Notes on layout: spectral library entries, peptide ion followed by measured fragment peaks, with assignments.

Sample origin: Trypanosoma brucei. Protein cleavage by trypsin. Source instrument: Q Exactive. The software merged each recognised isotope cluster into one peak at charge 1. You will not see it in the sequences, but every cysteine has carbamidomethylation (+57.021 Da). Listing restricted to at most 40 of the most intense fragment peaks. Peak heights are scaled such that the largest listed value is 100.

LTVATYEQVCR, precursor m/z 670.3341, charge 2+
101.072	31	immonium Q
102.055	25	immonium E
104.053	28	?
110.072	34	?
120.081	46	?
129.103	77	?
136.076	100	immonium Y
147.113	27	?
159.092	18	?
171.113	32	?
173.093	21	?
175.119	60	y1
197.129	22	b2-H2O
201.087	21	?
244.166	19	?
286.122	38	?
296.198	19	b3-H2O
300.155	19	?
303.177	24	?
431.237	40	?
511.327	23	?
559.296	44	?
560.284	46	?
691.321	28	y5
709.427	43	?
711.352	51	?
722.359	97	?
822.405	18	?
838.468	29	?
851.402	75	?
854.384	32	y6
922.438	70	?
937.545	30	?
938.445	30	?
953.500	25	?
955.429	32	y7
956.464	83	?
1026.467	45	y8
1337.704	24	?
1340.606	23	?
Probability correct: 0.99

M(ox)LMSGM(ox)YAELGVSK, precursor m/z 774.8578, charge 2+
102.056	21	immonium E
104.053	23	immonium M
110.072	23	?
120.081	26	?
129.103	64	y1-H2O
130.087	15	y1-NH3
136.076	47	immonium Y
141.103	20	?
147.113	26	y1
169.134	35	?
175.119	34	?
197.129	19	b2-CH4SO
209.140	36	?
214.119	14	?
228.135	33	?
232.075	32	?
233.132	100	a2
234.143	38	y2
237.134	29	?
247.107	20	?
261.128	64	b2
265.118	27	?
328.171	19	b3-CH4SO
390.237	23	y4
392.168	44	b3
495.293	46	?
503.320	27	y5
577.316	21	?
703.394	20	y7
768.410	24	?
853.378	15	?
1016.446	15	?
1070.515	14	y10
1091.540	21	?
1093.555	22	y11-CH4SO
1104.610	17	?
1157.552	44	y11
1206.599	16	?
1288.583	26	y12
1314.702	30	?
Probability correct: 0.99